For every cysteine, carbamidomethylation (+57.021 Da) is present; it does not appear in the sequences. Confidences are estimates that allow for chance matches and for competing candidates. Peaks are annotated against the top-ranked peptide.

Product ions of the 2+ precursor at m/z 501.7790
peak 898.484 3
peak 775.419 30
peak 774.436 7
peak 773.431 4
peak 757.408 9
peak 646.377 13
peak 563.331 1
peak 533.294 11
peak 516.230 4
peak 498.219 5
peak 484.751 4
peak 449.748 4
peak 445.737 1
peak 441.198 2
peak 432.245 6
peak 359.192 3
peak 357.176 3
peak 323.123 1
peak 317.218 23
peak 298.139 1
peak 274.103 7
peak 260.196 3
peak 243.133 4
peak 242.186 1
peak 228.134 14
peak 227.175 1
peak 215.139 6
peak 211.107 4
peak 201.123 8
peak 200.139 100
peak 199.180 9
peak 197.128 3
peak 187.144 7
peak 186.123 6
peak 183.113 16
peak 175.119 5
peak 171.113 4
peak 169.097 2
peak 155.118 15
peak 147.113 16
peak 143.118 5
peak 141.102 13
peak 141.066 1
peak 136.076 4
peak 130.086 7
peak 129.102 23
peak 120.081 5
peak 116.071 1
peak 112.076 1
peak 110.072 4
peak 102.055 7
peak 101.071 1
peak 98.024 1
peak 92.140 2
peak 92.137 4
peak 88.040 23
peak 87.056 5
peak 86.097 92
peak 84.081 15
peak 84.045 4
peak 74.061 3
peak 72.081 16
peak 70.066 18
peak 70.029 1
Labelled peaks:
147.113	y1 +K
260.196	y2 +I
317.218	y3 +G
432.245	y4 +D
533.294	y5 +T
646.377	y6 +L
775.419	y7 +E
228.134	b2 +NI
357.176	b3 +E
129.102	y1-H2O
130.086	y1-NH3
242.186	y2-H2O
757.408	y7-H2O
211.107	b2-NH3
87.056	a1
200.139	a2
143.118	GI-CO internal
171.113	GI internal
187.144	LT-CO internal
197.128	LT-H2O internal
215.139	LT internal
243.133	IE internal
274.103	TDG internal
74.061	imm. T
84.045	imm. E-H2O
84.081	imm. K-NH3
86.097	imm. L/I
88.040	imm. D
102.055	imm. E
Putative peptide: NIELTDGIK 0.99
PTMs: none
Monoisotopic mass: 1001.5393 Da
Explained intensity: 72%
Bonds covered: 7 of 8
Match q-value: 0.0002
From protein: Ribosome hibernation promoting factor (raiA, C7G8P2)
Protein's organism: Roseburia intestinalis
Observed mass: 1001.543 Da

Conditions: The sample was sourced from Roseburia intestinalis L1-82. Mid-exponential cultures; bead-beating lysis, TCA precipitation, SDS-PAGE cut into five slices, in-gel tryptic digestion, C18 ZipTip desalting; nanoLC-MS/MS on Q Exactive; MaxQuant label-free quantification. The sample: strain: L1-82; genome: PRJNA30005; medium: YCFA with 0.5% acetylated galactoglucomannan; time: mid-exponential phase. The proteins had been digested by trypsin. The measurements used Q Exactive as the mass spectrometer and HCD for fragmentation.